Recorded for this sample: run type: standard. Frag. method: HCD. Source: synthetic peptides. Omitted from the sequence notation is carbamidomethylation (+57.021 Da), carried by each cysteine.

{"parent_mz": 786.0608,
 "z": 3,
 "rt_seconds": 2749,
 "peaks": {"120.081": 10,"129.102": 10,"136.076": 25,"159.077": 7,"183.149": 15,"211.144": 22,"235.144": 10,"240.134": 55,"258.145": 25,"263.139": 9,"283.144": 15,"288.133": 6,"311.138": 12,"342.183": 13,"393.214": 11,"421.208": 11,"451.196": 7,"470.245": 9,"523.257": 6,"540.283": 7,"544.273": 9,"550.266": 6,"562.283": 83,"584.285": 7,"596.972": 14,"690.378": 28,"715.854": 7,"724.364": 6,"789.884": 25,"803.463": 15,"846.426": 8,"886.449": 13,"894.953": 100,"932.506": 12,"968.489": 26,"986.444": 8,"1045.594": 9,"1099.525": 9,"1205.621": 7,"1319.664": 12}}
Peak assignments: 894.953 = y16^2+; 562.283 = y6; 240.134 = b3-18; 690.378 = y7; 968.489 = y17^2+; 258.145 = b3; 789.884 = y14^2+; 136.076 = Imm-Y; 211.144 = int PL; 283.144 = int YF-28; 803.463 = y8; 183.149 = int PL-28; 342.183 = int PLM; 311.138 = int YF; 932.506 = y9; 1319.664 = y12; 421.208 = b4; 393.214 = a4; 129.102 = y1-18; 235.144 = int VY-28; 120.081 = Imm-F; 544.273 = y6-18; 1045.594 = y10; 263.139 = int VY; 470.245 = int PLMQ; 846.426 = y15^2+; 715.854 = y13-17^2+; 1205.621 = y11; 159.077 = b2; 584.285 = int PLMQN; 724.364 = y13^2+; 550.266 = b5-18
Peptide candidates:
1) ASVYFPLMQNCLEIKPGSSSK [0.99]
Modified residues: only the fixed ones; Theoretical neutral mass: 2355.1603 Da; Error: +0.1 ppm; Explained intensity: 90%; Residues the ladder does not order: A1-S2, P16-K21